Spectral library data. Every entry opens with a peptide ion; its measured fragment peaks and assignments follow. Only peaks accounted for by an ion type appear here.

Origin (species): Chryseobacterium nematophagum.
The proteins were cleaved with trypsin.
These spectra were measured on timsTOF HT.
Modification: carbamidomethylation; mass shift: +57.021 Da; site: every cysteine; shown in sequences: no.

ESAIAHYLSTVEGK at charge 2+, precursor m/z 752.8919
288.1211 15 b3
333.1791 12 y3
401.2002 19 b4
552.7784 17 y10++
609.3026 28 b6
620.3278 22 y6
644.8448 21 y12++
645.3508 27 y12++ isotope
733.4085 34 y7
743.8819 79 precursor-H2O++
772.3669 22 b7
885.4455 15 b8
896.4714 50 y8
972.4845 10 b9
1033.5344 115 y9
1055.5204 14 b10-H2O
1104.5626 49 y10
1172.5957 11 b11
1217.6439 22 y11
1301.6348 16 b12
1375.7258 33 y13
1504.7684 999 precursor
Match confidence: firm, 99%